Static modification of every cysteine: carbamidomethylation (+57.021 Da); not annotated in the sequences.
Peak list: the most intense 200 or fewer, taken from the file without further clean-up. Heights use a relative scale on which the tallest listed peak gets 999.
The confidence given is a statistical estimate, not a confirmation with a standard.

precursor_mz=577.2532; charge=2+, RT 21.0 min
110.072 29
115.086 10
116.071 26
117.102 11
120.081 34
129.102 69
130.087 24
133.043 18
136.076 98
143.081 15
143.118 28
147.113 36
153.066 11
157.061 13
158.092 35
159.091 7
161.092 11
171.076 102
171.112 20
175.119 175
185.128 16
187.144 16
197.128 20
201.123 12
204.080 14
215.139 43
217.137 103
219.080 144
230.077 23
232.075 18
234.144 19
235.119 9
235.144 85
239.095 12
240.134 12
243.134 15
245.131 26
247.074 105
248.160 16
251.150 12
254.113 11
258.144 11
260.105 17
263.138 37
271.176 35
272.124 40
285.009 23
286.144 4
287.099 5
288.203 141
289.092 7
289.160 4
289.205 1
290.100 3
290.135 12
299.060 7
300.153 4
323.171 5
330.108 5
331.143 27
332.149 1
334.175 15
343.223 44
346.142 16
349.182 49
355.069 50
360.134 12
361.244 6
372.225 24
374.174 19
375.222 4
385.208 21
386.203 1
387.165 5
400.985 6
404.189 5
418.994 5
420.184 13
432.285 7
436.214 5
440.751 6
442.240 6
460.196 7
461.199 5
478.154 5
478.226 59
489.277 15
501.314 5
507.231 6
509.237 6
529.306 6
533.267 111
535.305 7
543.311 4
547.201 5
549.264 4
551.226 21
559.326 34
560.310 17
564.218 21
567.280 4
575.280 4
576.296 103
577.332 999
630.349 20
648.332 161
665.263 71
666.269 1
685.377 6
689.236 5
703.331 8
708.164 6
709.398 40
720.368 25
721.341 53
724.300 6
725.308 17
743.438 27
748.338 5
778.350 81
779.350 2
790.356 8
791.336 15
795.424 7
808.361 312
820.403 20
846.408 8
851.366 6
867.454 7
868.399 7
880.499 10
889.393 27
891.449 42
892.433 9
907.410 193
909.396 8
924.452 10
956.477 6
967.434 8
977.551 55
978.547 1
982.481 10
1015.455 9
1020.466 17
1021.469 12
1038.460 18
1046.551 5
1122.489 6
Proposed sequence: DMVCAVESSR - confident
Monoisotopic mass: 1152.4903 Da | Mass error: +1.3 ppm | Share of listed intensity explained: 23% | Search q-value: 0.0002 | Source protein: Microtubule-associated protein futsch (LOC725131, A0A7M7SP15) | Location: 5213-5222 | Neutral mass: 1152.492 Da | Stretches of unproven order: A5-V6
Assigned peaks: 133.043 = immonium C(cam), 158.092 = y1-NH3, 175.119 = y1, 219.080 = a2, 247.074 = b2, 300.153 = int. AVE, 331.143 = int. VCA, 332.149 = int. VCA M+1, 346.142 = b3, 349.182 = y3, 478.226 = y4, 648.332 = y6, 790.356 = y7-H2O, 791.336 = y7-NH3, 808.361 = y7, 1020.466 = y9-H2O, 1021.469 = y9-H2O M+1, 1038.460 = y9
Probable second peptide in the scan: MLEITCNDR, charge 2, m/z 576.26; its peaks: 245.131 = b2, 374.174 = b3, 404.189 = y3, 564.218 = y4, 665.263 = y5, 748.338 = b6, 778.350 = y6

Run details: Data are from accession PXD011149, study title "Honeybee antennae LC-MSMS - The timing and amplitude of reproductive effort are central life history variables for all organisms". The biological material was derived from Apis mellifera. The study asks why honey bees selected for royal jelly production raise far more queens, focusing on sensory differences in nurse bees. Antennal proteomes of nurse bees from unselected Italian bees and royal jelly bees (3 colonies each) were compared by label-free quantification. Digestion of the proteins employed trypsin. The experiment used Q Exactive as its mass spectrometer.